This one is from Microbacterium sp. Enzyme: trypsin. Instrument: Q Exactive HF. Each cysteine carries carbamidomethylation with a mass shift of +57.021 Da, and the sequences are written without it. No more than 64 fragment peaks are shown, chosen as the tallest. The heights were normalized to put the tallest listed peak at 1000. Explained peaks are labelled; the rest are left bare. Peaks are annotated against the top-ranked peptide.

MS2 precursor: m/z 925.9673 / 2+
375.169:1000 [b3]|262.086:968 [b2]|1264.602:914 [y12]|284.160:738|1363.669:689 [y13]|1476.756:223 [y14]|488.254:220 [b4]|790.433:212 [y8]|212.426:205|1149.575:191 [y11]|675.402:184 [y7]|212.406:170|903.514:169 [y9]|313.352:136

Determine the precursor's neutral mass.
1849.920 Da = 2 × (m/z − 1.00728).

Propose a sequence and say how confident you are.
TCLLVDDMIDTGGTIVK
Conf.: 0.99

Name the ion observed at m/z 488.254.
Peak at m/z 488.254, assigned b4: the first 4 residues (TCLL), charge 1+.